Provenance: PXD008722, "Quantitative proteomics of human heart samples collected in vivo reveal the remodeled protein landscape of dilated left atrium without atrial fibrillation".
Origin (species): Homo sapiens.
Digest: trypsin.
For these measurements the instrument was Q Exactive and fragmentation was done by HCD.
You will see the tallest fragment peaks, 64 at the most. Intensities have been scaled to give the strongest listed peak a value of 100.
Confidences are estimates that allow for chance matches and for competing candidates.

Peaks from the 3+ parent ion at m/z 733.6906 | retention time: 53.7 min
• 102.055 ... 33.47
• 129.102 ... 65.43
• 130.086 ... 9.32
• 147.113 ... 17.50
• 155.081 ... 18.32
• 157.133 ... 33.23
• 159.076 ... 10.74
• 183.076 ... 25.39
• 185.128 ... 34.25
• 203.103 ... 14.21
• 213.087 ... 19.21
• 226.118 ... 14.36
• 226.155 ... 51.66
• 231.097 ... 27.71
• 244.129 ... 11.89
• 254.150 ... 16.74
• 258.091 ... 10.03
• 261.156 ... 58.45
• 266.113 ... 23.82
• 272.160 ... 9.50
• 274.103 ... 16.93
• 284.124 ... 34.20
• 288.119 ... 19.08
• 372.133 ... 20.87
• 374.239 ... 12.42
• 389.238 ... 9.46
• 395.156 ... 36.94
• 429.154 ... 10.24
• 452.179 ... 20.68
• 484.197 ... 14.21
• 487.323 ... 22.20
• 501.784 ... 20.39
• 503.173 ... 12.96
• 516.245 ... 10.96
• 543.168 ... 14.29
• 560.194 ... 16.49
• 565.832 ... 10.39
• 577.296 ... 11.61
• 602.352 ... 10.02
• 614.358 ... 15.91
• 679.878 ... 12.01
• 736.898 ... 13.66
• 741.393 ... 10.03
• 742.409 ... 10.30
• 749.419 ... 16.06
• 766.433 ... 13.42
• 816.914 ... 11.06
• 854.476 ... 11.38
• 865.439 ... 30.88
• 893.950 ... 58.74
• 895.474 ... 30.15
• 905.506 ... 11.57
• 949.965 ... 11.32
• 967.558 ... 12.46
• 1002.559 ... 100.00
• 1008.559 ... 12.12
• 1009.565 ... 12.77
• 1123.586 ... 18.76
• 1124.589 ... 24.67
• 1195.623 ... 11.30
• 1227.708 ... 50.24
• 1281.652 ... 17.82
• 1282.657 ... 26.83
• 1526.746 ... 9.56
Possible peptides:
* [Gln->pyro-Glu]-QATEGPC[Carbamidomethyl]NMPKPGVFDLINK	confident, 99%
Mods: cyclisation to pyroglutamate on the N-terminus and carbamidomethylation on C7
Formula: C96H151N25O30S2
Monoisotopic mass: 2198.0500 Da
Error: -0.0 ppm
Share of listed intensity explained: 71%
Bonds covered: 17 of 19
Source protein: Enoyl-CoA delta isomerase 2 (ECI2, O75521)
Residues: 71-90
Neutral mass: 2198.050 Da
Order taken from the database: Q1-A2, G13-V14
Identified fragments: 147.11 (y1), 261.16 (y2), 374.24 (y3), 487.32 (y4), 602.35 (y5), 749.42 (y6), 905.51 (y8), 1002.56 (y9), 501.78 (y9^2+), 565.83 (y10^2+), 1227.71 (y11), 614.36 (y11^2+), 679.88 (y12^2+), 736.90 (y13^2+), 816.91 (y14^2+), 865.44 (y15^2+), 893.95 (y16^2+), 183.08 (b2), 284.12 (b3), 129.10 (y1-18), 130.09 (y1-17), 244.13 (y2-17), 949.97 (y17-17^2+), 266.11 (b3-18), 395.16 (b4-18), 452.18 (b5-18), 155.08 (a2), 203.10 (int TE-28), 213.09 (int TE-18), 226.16 (int PK), 231.10 (int TE), 254.15 (int PGV), 258.09 (int PC[Carbamidomethyl]), 288.12 (int TEG), 372.13 (int PC[Carbamidomethyl]N), 429.15 (int GPC[Carbamidomethyl]N), 503.17 (int PC[Carbamidomethyl]NM), 516.25 (int PGVFD), 102.06 (E immonium)
Likely co-fragmented peptide: LASADIETYLLEK (2+, m/z 733.39): 185.13 (b2), 272.16 (b3), 389.24 (y3), 766.43 (y6), 895.47 (y7), 1008.56 (y8), 1123.59 (y9), 1281.65 (y11)